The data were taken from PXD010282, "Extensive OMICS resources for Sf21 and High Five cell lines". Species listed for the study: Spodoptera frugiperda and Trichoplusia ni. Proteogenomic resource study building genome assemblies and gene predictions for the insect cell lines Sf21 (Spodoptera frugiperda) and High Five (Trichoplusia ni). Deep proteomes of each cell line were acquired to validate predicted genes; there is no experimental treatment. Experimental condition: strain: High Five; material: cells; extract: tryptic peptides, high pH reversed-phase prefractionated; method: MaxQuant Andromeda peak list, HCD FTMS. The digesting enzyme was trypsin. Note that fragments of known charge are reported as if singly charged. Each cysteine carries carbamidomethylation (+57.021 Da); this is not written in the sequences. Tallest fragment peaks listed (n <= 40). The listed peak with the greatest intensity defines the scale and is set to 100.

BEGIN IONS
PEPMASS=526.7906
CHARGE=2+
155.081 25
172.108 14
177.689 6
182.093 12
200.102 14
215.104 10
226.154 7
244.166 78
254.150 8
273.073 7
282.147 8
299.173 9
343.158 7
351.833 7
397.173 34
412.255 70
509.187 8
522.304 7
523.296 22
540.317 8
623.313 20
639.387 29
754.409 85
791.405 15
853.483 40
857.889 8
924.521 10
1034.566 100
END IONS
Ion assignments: y(7) (754.409); y(2) (244.166); y(4) (412.255); y(8) (853.483); b(4)-NH3 (397.173); y(6) (639.387); y(5)-NH3 (523.296); b(6)-H2O (623.313); b(8)-H2O (791.405); b(2) (200.102); a(2) (172.108); b(2)-H2O (182.093); int VD (215.104); y(9) (924.521); b(3) (299.173); y(5) (540.317); b(3)-NH3 (282.147); y(2)-H2O (226.154)
Interpretation: QAVDVQPAPK (prob. 99%)
PTMs: none | Elemental formula: C46H77N13O15 | Error: +0.4 ppm | Intensity explained: 72% | Bond coverage: 7 of 9 | Taxon: Trichoplusia ni | Observed mass: 1051.567 Da